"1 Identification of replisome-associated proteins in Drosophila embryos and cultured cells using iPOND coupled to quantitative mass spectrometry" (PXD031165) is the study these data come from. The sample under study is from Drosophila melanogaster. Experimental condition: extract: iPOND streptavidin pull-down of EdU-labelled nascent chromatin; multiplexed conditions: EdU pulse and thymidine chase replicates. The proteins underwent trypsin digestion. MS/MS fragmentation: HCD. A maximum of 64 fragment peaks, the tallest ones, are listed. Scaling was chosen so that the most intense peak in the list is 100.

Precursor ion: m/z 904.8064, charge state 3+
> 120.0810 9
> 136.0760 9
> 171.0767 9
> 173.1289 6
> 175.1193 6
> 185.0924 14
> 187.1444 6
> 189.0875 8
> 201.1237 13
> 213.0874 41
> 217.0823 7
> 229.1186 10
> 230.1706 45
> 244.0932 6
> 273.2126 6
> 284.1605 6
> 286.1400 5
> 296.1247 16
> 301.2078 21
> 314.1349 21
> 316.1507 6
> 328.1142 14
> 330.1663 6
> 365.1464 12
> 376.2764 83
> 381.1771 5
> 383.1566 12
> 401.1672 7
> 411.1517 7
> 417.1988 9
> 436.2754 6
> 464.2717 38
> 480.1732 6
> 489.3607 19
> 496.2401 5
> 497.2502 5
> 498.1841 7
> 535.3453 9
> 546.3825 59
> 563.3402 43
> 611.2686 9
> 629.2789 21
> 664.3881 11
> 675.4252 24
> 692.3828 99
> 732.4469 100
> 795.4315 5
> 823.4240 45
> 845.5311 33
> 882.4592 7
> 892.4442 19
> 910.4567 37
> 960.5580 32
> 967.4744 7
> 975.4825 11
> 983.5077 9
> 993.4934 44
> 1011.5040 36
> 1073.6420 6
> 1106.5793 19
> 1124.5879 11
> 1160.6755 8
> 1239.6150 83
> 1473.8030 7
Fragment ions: 376.2764 = y1 +K(tmt), 489.3607 = y2 +I, 546.3825 = y3 +G, 675.4252 = y4 +E, 732.4469 = y5 +G, 845.5311 = y6 +I, 960.5580 = y7 +D, 1073.6420 = y8 +L, 1160.6755 = y9 +S, 1473.8030 = y12 +PDT, 301.2078 = b1 +(tmt)-A, 464.2717 = b2 +Y, 563.3402 = b3 +V, 692.3828 = b4 +E, 823.4240 = b5 +M, 910.4567 = b6 +S, 1011.5040 = b7 +T, 1124.5879 = b8 +I, 1239.6150 = b9 +D, 892.4442 = b6-H2O, 993.4934 = b7-H2O, 1106.5793 = b8-H2O, 273.2126 = a1, 436.2754 = a2, 535.3453 = a3, 664.3881 = a4, 795.4315 = a5, 882.4592 = a6, 983.5077 = a7, 171.0767 = internal-ST-H2O, 173.1289 = internal-SL-CO, 185.0924 = internal-DP-CO, 189.0875 = internal-ST, 201.1237 = internal-SL, 213.0874 = internal-DP, 217.0823 = internal-DT, 229.1186 = internal-VE, 244.0932 = internal-GEG, 286.1400 = internal-DIG, 296.1247 = internal-PDT-H2O, 314.1349 = internal-PDT, 316.1507 = internal-SLD, 328.1142 = internal-DPD, 330.1663 = internal-TID, 401.1672 = internal-PDTS, 417.1988 = internal-STID, 629.2789 = internal-PDTSLD, 136.0760 = immonium Y, 230.1706 = intact tag
Potential peptides:
1. (tmt)-AYVEMSTIDPDTSLDIGEGIK(tmt)	confident, 99%
Modifications: a TMT 6/10/11-plex tag on the N-terminus and a TMT 6/10/11-plex tag on K21; Molecular formula: C113[13C]8H196N24[15N]2O41S; Theoretical neutral mass: 2711.3981 Da; Precursor error: -0.3 ppm; Share of listed intensity explained: 91%; Bond coverage: 18 of 20; Precursor neutral mass: 2711.397 Da; Order not shown by the fragments: P10-T12